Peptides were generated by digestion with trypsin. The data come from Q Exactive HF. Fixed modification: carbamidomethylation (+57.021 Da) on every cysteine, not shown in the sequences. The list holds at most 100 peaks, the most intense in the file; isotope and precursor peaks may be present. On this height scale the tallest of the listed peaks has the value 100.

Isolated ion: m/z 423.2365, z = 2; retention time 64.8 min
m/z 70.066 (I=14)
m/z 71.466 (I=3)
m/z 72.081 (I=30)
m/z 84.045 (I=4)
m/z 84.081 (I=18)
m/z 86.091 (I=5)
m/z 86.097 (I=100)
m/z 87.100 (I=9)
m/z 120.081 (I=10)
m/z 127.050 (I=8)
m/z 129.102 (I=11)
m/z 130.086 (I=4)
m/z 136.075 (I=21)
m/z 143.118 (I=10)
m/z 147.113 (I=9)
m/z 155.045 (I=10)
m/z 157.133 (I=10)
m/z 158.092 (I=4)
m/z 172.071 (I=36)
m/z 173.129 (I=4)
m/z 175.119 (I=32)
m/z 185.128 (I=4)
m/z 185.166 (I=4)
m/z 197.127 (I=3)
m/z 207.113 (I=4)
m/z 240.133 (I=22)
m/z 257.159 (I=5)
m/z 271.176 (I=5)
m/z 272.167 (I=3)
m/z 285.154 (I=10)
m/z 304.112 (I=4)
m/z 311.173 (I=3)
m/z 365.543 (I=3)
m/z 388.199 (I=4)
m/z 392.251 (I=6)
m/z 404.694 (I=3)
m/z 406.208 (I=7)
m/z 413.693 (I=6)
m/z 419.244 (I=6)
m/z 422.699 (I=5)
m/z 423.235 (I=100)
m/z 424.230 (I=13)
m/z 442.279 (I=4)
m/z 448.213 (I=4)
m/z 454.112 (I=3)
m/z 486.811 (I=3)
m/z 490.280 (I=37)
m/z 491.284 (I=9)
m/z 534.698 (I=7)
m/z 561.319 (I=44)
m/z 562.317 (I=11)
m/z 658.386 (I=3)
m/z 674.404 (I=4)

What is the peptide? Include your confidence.
GNIAAMLR
How sure: almost certain, 99%

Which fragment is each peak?
86.097  Imm-L/I
87.100  Imm-L/I iso1
155.045  b2-NH3
157.133  IA-CO internal
158.092  y1-NH3
172.071  b2
175.119  y1
185.128  IA internal
257.159  a3
271.176  y2-NH3
285.154  b3
419.244  y3
423.235  parent 2+
490.280  y4
491.284  y4 iso1
561.319  y5
562.317  y5 iso1
674.404  y6